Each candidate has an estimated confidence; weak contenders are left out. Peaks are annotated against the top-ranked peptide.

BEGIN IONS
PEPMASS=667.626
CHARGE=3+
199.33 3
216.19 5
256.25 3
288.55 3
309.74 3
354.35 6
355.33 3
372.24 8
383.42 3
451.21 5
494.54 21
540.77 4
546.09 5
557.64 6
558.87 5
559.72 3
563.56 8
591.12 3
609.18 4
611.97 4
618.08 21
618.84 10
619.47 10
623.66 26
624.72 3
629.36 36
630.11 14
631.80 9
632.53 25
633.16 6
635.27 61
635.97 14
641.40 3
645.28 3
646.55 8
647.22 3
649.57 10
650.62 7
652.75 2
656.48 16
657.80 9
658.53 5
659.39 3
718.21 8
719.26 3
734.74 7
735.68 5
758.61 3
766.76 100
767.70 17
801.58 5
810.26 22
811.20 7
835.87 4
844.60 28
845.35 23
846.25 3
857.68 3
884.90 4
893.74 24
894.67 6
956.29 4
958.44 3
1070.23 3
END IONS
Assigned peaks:
| m/z | ion |
|---|---|
| 494.54 | y(8) 2+ |
| 632.53 | y(10) 2+ +FE |
| 718.21 | y(12) 2+ +GN |
| 766.76 | y(13) 2+ +P |
| 810.26 | y(14) 2+ +S |
| 893.74 | y(15) 2+ +S(+79.97) |
| 216.19 | b(2) +TN |
| 656.48 | b(12) 2+ |
| 844.60 | y(15)-H3PO4 2+ |
| 372.24 | b(4)-H3PO4 |
| 635.27 | p-H3PO4 3+ |
What it could be:
* TNS(+79.97)SPGNFESPLDRPM(+15.99)R [fair]
* TNSS(+79.97)PGNFESPLDRPM(+15.99)R [speculative]
Protein: Trafficking protein particle complex II-specific subunit 130 homolog (TRS130, F4K0C4) | Position in protein: 517-533 | Precursor neutral mass: 1999.856 Da

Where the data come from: Species: Arabidopsis thaliana. The study identifies Arabidopsis proteins whose phosphorylation changes quickly after hyperosmotic stress (5 min of 0.3 M mannitol). Discovery runs used reciprocal 15N metabolic labeling, each run mixing a treated and a control sample. SCX fractions of the soluble fraction were TiO2-enriched and analysed on an LTQ Orbitrap; targeted SRM validation was done separately. Recorded for this sample: strain: Columbia-0; genotype: wild type; time: 10 d growth, 5 min treatment; medium: modified Murashige and Skoog liquid medium with 1% sucrose; extract: soluble fraction, phosphopeptides enriched by TiO2; fraction: SCX fraction 8. Measurements were performed with LTQ Orbitrap as the instrument. Expect fragment mass errors of up to 0.5 m/z.